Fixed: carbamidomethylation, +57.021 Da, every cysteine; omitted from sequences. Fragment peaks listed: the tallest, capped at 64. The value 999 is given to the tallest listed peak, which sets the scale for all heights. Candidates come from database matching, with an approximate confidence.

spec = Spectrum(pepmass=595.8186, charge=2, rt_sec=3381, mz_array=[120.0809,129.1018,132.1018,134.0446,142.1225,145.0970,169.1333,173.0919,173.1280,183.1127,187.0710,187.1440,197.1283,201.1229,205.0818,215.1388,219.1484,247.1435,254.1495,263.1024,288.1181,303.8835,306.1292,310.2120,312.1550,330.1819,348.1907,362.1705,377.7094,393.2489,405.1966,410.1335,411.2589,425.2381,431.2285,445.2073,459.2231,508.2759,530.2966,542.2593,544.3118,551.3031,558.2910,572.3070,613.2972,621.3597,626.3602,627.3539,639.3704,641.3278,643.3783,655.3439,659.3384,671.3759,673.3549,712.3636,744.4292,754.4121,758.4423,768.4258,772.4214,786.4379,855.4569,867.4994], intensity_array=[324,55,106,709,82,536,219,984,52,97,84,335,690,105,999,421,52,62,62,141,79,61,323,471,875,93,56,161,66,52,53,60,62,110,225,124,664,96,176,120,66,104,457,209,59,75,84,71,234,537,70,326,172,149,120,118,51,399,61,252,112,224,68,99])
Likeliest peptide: ITLPVDFVTAD
Certainty: firm
Chemical formula: C55H87N11O18
Theoretical neutral mass: 1189.6231 Da
Error: -0.3 ppm
Matched intensity: 57%
Bond coverage: 6 of 10
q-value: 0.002
Protein's organism: Homo sapiens
Precursor neutral mass: 1189.623 Da
Specificity: one end was not made by the enzyme
Peak annotations: [(120.0809, "imm(F)"), (134.0446, "y1"), (187.0710, "y2-H2O"), (187.1440, "a2"), (197.1283, "b2-H2O"), (205.0818, "y2"), (215.1388, "b2"), (288.1181, "y3-H2O"), (306.1292, "y3"), (310.2120, "b3-H2O"), (312.1550, "int PVD"), (330.1819, "int FVT-H2O"), (348.1907, "int FVT"), (362.1705, "int VDF"), (405.1966, "y4"), (411.2589, "int TLPV"), (425.2381, "int LPVD"), (459.2231, "int PVDF"), (558.2910, "int PVDFV"), (621.3597, "b6-H2O"), (639.3704, "b6"), (659.3384, "int PVDFVT"), (758.4423, "a7"), (768.4258, "b7-H2O"), (786.4379, "b7"), (867.4994, "b8-H2O")]

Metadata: Sample from Homo sapiens. Recorded for this sample: material: right atrium biopsy; clinical group: mitral valve regurgitation; fraction: 11. Proteolytic enzyme: trypsin. For these measurements the instrument was Q Exactive and fragmentation was done by HCD.